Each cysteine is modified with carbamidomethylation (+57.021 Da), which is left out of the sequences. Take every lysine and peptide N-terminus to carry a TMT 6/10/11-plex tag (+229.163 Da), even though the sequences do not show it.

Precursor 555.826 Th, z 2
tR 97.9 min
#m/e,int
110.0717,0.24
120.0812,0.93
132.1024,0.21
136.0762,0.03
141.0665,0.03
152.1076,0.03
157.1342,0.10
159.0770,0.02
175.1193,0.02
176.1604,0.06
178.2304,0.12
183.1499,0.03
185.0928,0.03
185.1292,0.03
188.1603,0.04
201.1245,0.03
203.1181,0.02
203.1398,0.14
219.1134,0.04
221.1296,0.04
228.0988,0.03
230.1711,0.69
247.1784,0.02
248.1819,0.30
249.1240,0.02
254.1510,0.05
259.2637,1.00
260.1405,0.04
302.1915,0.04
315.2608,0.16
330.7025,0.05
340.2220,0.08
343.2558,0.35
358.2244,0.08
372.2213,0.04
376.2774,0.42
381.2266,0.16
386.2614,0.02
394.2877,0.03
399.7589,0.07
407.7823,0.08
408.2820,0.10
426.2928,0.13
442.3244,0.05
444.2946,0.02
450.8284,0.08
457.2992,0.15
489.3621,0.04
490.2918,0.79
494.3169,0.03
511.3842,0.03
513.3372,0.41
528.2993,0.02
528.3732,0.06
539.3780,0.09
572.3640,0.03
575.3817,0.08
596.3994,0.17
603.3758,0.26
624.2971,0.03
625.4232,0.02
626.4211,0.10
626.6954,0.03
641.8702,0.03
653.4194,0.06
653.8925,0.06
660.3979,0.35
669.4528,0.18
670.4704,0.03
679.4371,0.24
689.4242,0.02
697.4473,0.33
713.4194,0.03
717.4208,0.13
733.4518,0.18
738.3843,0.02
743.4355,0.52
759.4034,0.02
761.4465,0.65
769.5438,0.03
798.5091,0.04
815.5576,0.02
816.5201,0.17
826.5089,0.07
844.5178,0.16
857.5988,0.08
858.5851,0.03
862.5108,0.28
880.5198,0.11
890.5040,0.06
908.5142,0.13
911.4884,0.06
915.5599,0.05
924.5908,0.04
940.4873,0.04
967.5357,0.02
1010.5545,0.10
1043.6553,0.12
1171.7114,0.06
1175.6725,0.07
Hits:
  IM(ox)LGTFAL [0.99]
Formula: C49[13C]4H88N9[15N]O13S
Theoretical neutral mass: 1109.6358 Da
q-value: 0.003
Source protein: Glutamyl-tRNA(Gln) amidotransferase subunit A (gatA, O06491)
Protein positions: 359-366
Taxon: Bacillus subtilis
Neutral mass: 1109.637 Da
Termini: one end was not made by the enzyme
Order not fixed by the main ion series: none
Marked peaks: 132.1024 [y1 +L], 203.1398 [y2 +A], 343.2558 [b1 +I], 490.2918 [b2 +M(ox)], 603.3758 [b3 +L], 660.3979 [b4 +G], 761.4465 [b5 +T], 908.5142 [b6 +F], 185.1292 [y2-H2O], 426.2928 [b2-CH4SO], 539.3780 [b3-CH4SO], 596.3994 [b4-CH4SO], 697.4473 [b5-CH4SO], 743.4355 [b5-H2O], 844.5178 [b6-CH4SO], 890.5040 [b6-H2O], 915.5599 [b7-CH4SO], 315.2608 [a1], 575.3817 [a3], 733.4518 [a5], 880.5198 [a6], 120.0812 [immonium F], 230.1711 [whole tag]

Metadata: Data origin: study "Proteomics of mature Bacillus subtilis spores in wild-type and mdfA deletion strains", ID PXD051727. Taxonomy: Bacillus subtilis PY79. Sample details: strain: PY79; material: mature spores; extract: high pH reversed-phase peptide fraction; fraction: 7. Digestion protease: trypsin. The measurements were made on Orbitrap Fusion.